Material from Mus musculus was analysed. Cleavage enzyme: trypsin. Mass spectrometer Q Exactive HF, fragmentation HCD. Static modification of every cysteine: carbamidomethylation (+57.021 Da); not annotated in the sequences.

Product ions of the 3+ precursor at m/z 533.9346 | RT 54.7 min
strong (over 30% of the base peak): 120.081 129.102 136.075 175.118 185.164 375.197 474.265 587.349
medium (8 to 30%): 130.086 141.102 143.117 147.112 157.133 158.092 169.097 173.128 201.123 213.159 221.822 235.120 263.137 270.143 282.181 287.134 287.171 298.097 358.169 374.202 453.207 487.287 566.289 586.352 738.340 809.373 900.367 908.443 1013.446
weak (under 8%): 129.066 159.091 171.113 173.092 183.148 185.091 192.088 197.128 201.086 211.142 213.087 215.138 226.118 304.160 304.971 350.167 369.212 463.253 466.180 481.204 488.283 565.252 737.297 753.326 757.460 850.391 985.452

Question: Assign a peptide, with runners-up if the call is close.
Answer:
- YPHCAVN[Deamidated]GLLVAER (fairly high, 95%)

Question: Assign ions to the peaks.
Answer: [(474.265, "y(4)"), (136.075, "imm Y"), (175.118, "y(1)"), (375.197, "y(3)"), (587.349, "y(5)"), (185.164, "internal LV-CO"), (900.367, "b(8)"), (1013.446, "b(9)"), (213.159, "internal LV"), (143.117, "internal AV-CO"), (158.092, "y(1)-NH3"), (287.134, "y(2)-NH3"), (358.169, "y(3)-NH3"), (298.097, "internal HC"), (235.120, "internal PH"), (171.113, "internal AV"), (304.160, "y(2)"), (985.452, "a(9)"), (565.252, "internal PHCAV"), (201.086, "internal AE"), (757.460, "y(7)"), (173.092, "internal AE-CO")]

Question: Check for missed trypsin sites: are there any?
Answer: None.

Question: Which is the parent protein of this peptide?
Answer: ER membrane protein complex subunit 8 (Emc8, O70378), residues 21 to 34 (not unique: other genes encoding it, 2).

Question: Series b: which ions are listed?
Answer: b8 and b9.

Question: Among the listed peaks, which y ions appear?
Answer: y1, y2, y3, y4, y5 and y7.